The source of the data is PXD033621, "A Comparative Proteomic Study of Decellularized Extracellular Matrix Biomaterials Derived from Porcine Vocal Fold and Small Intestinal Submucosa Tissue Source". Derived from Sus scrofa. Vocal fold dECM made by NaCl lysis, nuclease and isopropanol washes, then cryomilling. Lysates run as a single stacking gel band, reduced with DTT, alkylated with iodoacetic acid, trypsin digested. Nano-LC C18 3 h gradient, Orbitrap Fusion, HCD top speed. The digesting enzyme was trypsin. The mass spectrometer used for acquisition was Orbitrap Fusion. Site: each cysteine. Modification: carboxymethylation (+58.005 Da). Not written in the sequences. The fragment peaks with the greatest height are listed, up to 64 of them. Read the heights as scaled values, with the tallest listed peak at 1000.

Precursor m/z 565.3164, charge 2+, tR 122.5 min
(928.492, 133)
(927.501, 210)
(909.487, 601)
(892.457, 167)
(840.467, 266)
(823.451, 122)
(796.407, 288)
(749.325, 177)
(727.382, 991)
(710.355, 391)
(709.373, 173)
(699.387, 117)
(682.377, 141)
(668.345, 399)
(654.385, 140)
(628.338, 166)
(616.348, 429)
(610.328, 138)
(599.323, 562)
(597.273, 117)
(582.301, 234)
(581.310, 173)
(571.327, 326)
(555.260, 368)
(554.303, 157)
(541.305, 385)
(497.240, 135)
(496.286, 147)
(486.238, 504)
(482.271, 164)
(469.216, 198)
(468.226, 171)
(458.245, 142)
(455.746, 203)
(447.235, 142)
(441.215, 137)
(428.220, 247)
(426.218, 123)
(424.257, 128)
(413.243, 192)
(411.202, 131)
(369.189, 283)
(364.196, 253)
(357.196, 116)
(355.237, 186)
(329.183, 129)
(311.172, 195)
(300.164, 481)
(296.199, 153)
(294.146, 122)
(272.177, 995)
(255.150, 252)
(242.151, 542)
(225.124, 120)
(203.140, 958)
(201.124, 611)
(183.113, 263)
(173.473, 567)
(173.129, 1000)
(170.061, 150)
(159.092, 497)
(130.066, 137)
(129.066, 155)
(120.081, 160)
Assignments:
159.09,Imm-W
203.14,y2
272.18,a2
311.17,int. QLS-H2O
329.18,int. QLS
355.24,int. LQL
357.20,b3
413.24,int. LGEL
428.22,int. GELQ
458.25,a4
468.23,b4-H2O
486.24,b4
571.33,a5
581.31,b5-H2O
599.32,b5
699.39,a6
709.37,b6-H2O
710.36,b6-NH3
727.38,b6
840.47,b7
909.49,b8-H2O
927.50,b8
Putative peptide: WLGELQLSIA
Conf.: 0.99
Modifications: none
Molecular formula: C53H84N12O15
Share of listed intensity explained: 44%
Neutral mass: 1128.618 Da